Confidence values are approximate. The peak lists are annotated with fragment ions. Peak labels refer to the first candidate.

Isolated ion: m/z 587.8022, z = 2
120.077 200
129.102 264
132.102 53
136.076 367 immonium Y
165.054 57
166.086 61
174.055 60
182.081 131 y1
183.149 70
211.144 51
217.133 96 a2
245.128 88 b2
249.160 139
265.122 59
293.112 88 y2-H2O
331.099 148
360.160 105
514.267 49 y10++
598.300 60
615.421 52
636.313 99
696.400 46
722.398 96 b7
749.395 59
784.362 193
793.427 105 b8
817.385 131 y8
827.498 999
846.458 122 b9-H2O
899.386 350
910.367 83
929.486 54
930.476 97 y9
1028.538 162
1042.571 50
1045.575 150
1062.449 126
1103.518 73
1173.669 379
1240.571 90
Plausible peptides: {"FPLGLGHAAEY": "confident, 99%"}
Chemical formula: C56H79N13O15
Monoisotopic mass: 1173.5819 Da
Precursor error: +6.8 ppm
Intensity explained: 24%
Observed mass: 1173.590 Da
Residues the ladder does not order: G4-H7, A9-E10

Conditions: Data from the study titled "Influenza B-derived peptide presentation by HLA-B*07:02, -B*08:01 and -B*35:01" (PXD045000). The biological material was derived from Homo sapiens. Conditions of this sample: strain: C1R.B*35:01; material: B-lymphoblastoid cells; genotype: transfected with HLA-B*35:01; treatment: uninfected; extract: HLA class I peptides immunopurified with W6/32 antibody; fraction: pool 3. No protease step here; the peptides were measured undigested. MS/MS acquired on Q Exactive.